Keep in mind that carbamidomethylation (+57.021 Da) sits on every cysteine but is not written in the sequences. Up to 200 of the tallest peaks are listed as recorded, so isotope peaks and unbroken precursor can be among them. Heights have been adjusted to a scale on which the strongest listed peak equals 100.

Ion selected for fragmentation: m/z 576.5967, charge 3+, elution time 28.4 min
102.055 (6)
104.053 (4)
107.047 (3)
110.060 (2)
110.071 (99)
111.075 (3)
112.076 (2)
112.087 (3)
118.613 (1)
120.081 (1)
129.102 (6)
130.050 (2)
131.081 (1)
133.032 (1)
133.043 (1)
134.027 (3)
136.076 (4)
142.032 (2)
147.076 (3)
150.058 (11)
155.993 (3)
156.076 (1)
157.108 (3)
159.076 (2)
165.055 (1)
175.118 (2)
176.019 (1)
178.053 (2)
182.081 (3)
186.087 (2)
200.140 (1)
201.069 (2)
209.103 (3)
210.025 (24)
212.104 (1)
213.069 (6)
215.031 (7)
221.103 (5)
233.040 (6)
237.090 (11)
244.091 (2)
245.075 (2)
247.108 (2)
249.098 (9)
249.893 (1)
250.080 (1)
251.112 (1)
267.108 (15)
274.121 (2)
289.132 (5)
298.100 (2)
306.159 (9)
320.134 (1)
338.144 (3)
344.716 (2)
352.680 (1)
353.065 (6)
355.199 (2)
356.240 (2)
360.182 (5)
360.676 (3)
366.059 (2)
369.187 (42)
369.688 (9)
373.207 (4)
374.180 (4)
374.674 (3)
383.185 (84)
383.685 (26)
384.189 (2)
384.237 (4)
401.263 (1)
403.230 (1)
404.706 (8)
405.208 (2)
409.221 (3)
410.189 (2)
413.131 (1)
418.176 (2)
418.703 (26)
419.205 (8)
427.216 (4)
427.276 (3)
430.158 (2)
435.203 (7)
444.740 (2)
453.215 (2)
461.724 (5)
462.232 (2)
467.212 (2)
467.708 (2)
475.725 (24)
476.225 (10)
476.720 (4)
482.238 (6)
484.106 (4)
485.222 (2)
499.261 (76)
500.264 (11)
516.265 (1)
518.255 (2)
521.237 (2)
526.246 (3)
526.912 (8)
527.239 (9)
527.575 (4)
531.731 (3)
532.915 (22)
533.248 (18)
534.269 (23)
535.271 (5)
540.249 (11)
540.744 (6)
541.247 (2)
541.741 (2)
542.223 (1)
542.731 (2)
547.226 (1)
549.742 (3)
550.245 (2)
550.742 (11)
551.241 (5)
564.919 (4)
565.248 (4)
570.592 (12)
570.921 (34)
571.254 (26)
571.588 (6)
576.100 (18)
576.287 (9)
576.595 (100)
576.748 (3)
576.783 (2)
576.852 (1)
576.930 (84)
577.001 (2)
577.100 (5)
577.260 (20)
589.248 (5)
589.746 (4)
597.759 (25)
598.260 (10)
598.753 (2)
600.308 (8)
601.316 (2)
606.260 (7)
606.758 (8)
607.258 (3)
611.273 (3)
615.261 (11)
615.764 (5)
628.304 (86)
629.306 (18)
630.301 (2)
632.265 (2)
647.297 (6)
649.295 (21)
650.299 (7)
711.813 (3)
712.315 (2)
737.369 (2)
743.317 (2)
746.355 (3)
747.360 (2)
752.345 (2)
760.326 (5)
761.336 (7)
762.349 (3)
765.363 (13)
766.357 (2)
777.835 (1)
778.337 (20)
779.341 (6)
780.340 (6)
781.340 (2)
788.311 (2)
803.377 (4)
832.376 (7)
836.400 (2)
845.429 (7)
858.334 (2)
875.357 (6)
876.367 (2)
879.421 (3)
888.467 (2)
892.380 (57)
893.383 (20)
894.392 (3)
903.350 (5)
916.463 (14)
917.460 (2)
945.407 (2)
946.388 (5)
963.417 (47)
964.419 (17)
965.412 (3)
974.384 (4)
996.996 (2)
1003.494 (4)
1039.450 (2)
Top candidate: RNIDEHANEDVERM
ID confidence: confident, 99%
Modified residues: none | Theoretical neutral mass: 1726.7693 Da | Share of listed intensity explained: 67%
Fragment matches: 102.055: E immonium, 104.053: M immonium, 110.071: H immonium, 111.075: H immonium M+1, 112.087: R-NH3 immonium, 150.058: y(1), 186.087: int AN, 209.103: int HA, 244.091: int NE, 245.075: int DE, 249.098: int EH-H2O, 267.108: int EH, 289.132: y(2)-NH3, 306.159: y(2), 320.134: int EHA-H2O, 338.144: int EHA, 356.240: a(3), 374.180: b(6)-H2O 2+, 374.674: b(6)-NH3 2+, 383.185: b(6) 2+, 383.685: b(6) 2+ M+1, 384.189: b(6) 2+ M+2, 384.237: b(3), 410.189: b(7)-NH3 2+, 418.176: y(3)-NH3, 418.703: b(7) 2+, 419.205: b(7) 2+ M+1, 430.158: int ANED, 435.203: y(3), 467.212: b(8)-NH3 2+, 475.725: b(8) 2+, 476.225: b(8) 2+ M+1, 482.238: b(4)-NH3, 499.261: b(4), 500.264: b(4) M+1, 531.731: b(9)-NH3 2+, 534.269: y(4), 535.271: y(4) M+1, 540.249: b(9) 2+, 541.741: y(9)-H2O 2+, 550.742: y(9) 2+, 551.241: y(9) 2+ M+1, 570.592: p-H2O 3+, 570.921: p-NH3 3+, 571.254: p-NH3 3+ M+1, 571.588: p-NH3 3+ M+2, 576.595: p 3+, 589.248: b(10)-NH3 2+, 589.746: b(10)-NH3 2+ M+1, 597.759: b(10) 2+, 598.260: b(10) 2+ M+1, 600.308: a(5), 601.316: a(5) M+1, 606.260: y(10)-H2O 2+, 606.758: y(10)-H2O 2+ M+1, 607.258: y(10)-H2O 2+ M+2, 611.273: b(5)-NH3, 615.261: y(10) 2+, 615.764: y(10) 2+ M+1, 628.304: b(5), 629.306: b(5) M+1, 632.265: y(5)-NH3, 647.297: b(11) 2+, 649.295: y(5), 650.299: y(5) M+1, 711.813: b(12) 2+, 712.315: b(12) 2+ M+1, 737.369: a(6), 760.326: y(6)-H2O, 765.363: b(6), 778.337: y(6), 779.341: y(6) M+1, 836.400: b(7), 875.357: y(7)-NH3, 876.367: y(7)-NH3 M+1, 892.380: y(7), 893.383: y(7) M+1, 894.392: y(7) M+2, 945.407: y(8)-H2O, 946.388: y(8)-NH3, 963.417: y(8), 964.419: y(8) M+1

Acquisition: This sample is of Homo sapiens origin. Recorded for this sample: material: prefrontal cortex, sarkosyl-insoluble filament extract; clinical group: FTLD-TDP type C; extract: sarkosyl-insoluble, chymotrypsin digest; fraction: 1. Proteolytic enzyme: chymotrypsin. Measured on Q Exactive Plus (HCD).